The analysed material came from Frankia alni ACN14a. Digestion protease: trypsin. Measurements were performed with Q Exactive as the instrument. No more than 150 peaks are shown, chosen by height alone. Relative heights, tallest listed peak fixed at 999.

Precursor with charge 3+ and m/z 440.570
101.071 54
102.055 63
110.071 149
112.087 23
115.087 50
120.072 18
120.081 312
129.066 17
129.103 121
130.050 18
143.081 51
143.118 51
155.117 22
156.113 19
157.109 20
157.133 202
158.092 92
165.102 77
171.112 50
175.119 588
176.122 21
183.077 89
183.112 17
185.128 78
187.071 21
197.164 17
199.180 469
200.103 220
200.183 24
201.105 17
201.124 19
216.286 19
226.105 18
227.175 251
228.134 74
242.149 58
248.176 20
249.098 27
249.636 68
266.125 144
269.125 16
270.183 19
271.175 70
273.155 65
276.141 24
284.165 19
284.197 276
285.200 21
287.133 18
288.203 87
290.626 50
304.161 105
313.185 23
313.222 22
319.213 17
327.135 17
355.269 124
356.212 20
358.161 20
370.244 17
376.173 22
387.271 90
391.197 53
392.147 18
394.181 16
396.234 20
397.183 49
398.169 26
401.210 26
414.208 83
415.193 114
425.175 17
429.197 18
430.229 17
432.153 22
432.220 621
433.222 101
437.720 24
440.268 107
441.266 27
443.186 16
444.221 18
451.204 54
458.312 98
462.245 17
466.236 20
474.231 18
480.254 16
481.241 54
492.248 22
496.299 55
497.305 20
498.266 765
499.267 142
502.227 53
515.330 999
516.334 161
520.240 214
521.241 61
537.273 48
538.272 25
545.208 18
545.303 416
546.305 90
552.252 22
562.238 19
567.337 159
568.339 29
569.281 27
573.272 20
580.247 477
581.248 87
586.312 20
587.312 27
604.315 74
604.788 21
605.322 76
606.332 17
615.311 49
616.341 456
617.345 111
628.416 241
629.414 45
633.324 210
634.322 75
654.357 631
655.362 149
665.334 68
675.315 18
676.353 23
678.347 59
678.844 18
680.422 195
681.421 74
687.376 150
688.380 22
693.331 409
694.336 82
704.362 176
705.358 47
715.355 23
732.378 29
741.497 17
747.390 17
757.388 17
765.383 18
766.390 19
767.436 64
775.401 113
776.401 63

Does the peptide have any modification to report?
No, none to report.

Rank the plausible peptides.
KFDELAAIQER (99%)

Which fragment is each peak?
y3 432.220 | y1 175.119 | y5 616.341 | y4 545.303 | imm F 120.081 | b4 520.240 | b5 633.324 | b6 704.362 | y6 687.376 | y3-NH3 415.193 | b7 775.401 | y5 iso1 617.345 | y2 304.161 | y3 iso1 433.222 | y1-NH3 158.092 | y4 iso1 546.305 | y3-H2O 414.208 | b5 iso1 634.322 | y4++ 273.155 | imm E 102.055 | b7 iso1 776.401 | b4 iso1 521.241 | imm Q 101.071 | b3 391.197 | b4-H2O 502.227 | b5-H2O 615.311 | imm R-NH3 112.087 | internal AIQ 313.185 | a4 492.248 | y6 iso1 688.380 | y1 iso1 176.122 | internal DEL 358.161 | a2 248.176 | y1-H2O 157.109 | internal DELA 429.197 | y2-NH3 287.133 | internal FDE 392.147 | b7-H2O 757.388
Further peaks fit a co-eluting peptide: HQQGEIIGAVLR, charge 3, m/z 440.92; its peaks: b2 266.125 | y2 288.203 | y3 387.271 | b3 394.181 | b4 451.204 | y4 458.312 | y5 515.330 | b5 580.247 | y6 628.416 | b6 693.331 | y7 741.497